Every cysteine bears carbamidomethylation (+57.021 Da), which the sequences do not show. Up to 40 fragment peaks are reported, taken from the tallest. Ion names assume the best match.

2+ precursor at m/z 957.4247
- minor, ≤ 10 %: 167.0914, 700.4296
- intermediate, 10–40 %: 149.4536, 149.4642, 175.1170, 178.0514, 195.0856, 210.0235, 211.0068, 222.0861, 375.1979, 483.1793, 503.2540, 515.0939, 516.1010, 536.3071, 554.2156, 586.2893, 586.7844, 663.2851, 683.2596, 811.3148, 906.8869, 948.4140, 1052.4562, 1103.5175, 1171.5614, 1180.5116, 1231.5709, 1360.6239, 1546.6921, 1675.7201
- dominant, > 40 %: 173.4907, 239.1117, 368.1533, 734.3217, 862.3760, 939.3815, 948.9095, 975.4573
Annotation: 175.1170 is y1, 239.1117 is b2, 368.1533 is b3, 375.1979 is y3, 483.1793 is b4, 503.2540 is y4, 554.2156 is b5, 663.2851 is y5, 683.2596 is b6, 734.3217 is y6, 811.3148 is b7, 862.3760 is y7, 906.8869 is y15++, 939.3815 is b8, 948.4140 is parent-H2O++, 948.9095 is parent-NH3++, 975.4573 is y8, 1052.4562 is b9, 1103.5175 is y9, 1180.5116 is b10, 1231.5709 is y10, 1360.6239 is y11, 1546.6921 is y13, 1675.7201 is y14
Candidates:
1) THEDAEQQLQACQAER (0.99)
Molecular formula: C75H120N26O31S | Matched intensity: 73% | Bonds covered: 14 of 15 | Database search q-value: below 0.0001 | Observed mass: 1912.835 Da

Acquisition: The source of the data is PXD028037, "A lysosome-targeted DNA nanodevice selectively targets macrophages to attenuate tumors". The sample was sourced from Mus musculus. Protease used: trypsin. Tandem mass spectra were obtained on Orbitrap Fusion Lumos by means of HCD fragmentation.